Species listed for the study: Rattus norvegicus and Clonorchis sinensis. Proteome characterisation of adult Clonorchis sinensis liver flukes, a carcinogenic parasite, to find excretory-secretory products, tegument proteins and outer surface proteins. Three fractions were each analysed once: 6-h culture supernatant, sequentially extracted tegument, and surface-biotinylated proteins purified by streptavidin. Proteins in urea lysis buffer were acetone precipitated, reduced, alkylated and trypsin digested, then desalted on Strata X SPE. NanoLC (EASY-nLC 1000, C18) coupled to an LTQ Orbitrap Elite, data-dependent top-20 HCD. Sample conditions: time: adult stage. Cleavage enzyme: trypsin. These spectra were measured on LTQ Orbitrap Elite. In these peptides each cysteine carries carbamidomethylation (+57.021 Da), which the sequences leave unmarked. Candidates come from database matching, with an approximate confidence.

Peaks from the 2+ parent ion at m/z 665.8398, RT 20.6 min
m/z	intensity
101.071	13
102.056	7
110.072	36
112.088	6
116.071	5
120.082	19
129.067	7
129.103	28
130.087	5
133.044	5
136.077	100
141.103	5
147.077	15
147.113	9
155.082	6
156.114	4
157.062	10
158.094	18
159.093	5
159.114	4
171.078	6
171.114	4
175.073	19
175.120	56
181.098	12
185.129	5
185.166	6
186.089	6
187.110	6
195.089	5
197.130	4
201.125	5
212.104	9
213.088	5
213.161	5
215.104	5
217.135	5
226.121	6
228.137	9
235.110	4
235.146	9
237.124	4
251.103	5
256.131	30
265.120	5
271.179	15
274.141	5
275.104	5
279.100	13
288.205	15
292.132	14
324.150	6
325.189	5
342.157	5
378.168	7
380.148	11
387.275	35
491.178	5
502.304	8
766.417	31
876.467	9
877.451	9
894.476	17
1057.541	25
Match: SSVYQTYDVLR
Reliability: very strong, 99%
Could also be: n/a
Mods: none
Molecular formula: C59H91N15O20
Mass error: +6.4 ppm
Share of listed intensity explained: 67%
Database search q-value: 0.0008
Neutral mass: 1329.665 Da
Residues whose order the peaks leave open: T6-Y7
What each peak is:
101.071	13	Imm-Q
102.056	7	unassigned
110.072	36	unassigned
112.088	6	Imm-R-NH3
116.071	5	unassigned
120.082	19	unassigned
129.067	7	unassigned
129.103	28	unassigned
130.087	5	unassigned
133.044	5	unassigned
136.077	100	Imm-Y
141.103	5	unassigned
147.077	15	a2
147.113	9	unassigned
155.082	6	unassigned
156.114	4	unassigned
157.062	10	b2-H2O
158.094	18	y1-NH3
159.093	5	unassigned
159.114	4	int. SV-CO
171.078	6	unassigned
171.114	4	unassigned
175.073	19	b2
175.120	56	y1
181.098	12	unassigned
185.129	5	unassigned
185.166	6	int. VL-CO
186.089	6	unassigned
187.110	6	int. SV
195.089	5	unassigned
197.130	4	unassigned
201.125	5	unassigned
212.104	9	unassigned
213.088	5	unassigned
213.161	5	int. VL
215.104	5	int. DV
217.135	5	unassigned
226.121	6	unassigned
228.137	9	unassigned
235.110	4	unassigned
235.146	9	unassigned
237.124	4	int. TY-CO
251.103	5	int. YD-CO
256.131	30	b3-H2O
265.120	5	int. TY
271.179	15	y2-NH3
274.141	5	b3
275.104	5	unassigned
279.100	13	int. YD
288.205	15	y2
292.132	14	int. YQ
324.150	6	unassigned
325.189	5	unassigned
342.157	5	unassigned
378.168	7	int. YDV
380.148	11	int. TYD
387.275	35	y3
491.178	5	unassigned
502.304	8	y4
766.417	31	y6
876.467	9	y7-H2O
877.451	9	y7-NH3
894.476	17	y7
1057.541	25	y8